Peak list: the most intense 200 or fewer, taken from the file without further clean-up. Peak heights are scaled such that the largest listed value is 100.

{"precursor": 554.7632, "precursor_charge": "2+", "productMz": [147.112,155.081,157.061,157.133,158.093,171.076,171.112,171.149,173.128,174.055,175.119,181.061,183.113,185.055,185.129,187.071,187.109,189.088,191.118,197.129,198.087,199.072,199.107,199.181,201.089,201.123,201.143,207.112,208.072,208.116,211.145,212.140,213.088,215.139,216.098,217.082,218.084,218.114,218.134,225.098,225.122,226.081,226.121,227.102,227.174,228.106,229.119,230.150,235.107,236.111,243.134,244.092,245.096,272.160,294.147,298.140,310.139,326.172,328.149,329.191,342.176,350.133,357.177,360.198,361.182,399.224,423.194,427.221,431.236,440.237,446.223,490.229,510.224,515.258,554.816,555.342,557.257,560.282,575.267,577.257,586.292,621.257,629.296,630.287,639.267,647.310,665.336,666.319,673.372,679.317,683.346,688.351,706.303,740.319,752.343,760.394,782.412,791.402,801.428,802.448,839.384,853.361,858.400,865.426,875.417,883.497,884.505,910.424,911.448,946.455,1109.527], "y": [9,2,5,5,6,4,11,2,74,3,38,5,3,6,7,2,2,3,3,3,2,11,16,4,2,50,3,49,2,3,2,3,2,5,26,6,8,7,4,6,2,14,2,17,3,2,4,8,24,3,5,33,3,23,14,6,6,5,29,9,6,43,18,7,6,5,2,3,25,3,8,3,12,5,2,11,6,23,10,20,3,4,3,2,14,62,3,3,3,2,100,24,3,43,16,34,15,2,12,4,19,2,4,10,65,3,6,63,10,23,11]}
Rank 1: NELLESEM(ox)K (0.90)
Modifications: oxidation on M8; Molecular formula: C45H77N11O19S; Monoisotopic mass: 1107.5118 Da; Mass error: +0.1 ppm; Bonds covered: 7 of 8; Source protein: Golgin subfamily B member 1 (GOLGB1, Q14789); Taxon: Homo sapiens; Measured neutral mass: 1107.512 Da; Residues whose order the peaks leave open: N1-E2
Explained peaks: b2 244.092 | a2 216.098 | y6-CH4SO 688.351 | b3 357.177 | y6 752.343 | b2-H2O 226.081 | y5 639.267 | y2 294.147 | y4 510.224 | y7-CH4SO 801.428 | y5-CH4SO 575.267 | y7 865.426 | y1 147.112 | y2-CH4SO 230.150 | y4-CH4SO 446.223 | y5-H2O 621.257 | b2 13C 245.096 | y3 423.194

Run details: The biological source of the sample is Homo sapiens. Sample conditions: material: cells; extract: streptavidin pull-down of biotinylated proteins. Protease for the digest: trypsin. The measurements were made on Q Exactive HF. Note that fragments of known charge are reported as if singly charged.